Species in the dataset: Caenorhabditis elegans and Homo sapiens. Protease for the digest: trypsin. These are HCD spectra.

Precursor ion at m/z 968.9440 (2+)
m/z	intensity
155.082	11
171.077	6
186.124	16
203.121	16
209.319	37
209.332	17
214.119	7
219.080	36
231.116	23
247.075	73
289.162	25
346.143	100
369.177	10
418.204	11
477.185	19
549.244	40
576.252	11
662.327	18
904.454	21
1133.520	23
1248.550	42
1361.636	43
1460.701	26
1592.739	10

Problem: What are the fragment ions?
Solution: 203.121 = MV-CO internal, 219.080 = a2, 231.116 = MV internal, 247.075 = b2, 289.162 = y2, 346.143 = b3, 418.204 = y3, 477.185 = b4, 549.244 = y4, 576.252 = b5, 662.327 = y5, 904.454 = y7, 1133.520 = y9, 1248.550 = y10, 1361.636 = y11, 1460.701 = y12

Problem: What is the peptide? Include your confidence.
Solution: DMVMVLDNDELIMENR
How sure: firm

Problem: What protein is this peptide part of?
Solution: Adiponectin receptor protein (paqr-2, Q9N536, Caenorhabditis elegans), residues 30 to 45.

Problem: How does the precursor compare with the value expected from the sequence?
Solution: Referenced to the computed m/z of 968.9443, the error is -0.3 ppm.

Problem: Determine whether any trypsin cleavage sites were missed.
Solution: Missed cleavages: none.

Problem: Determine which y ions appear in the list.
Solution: y2, y3, y4, y5, y7, y9, y10, y11 and y12.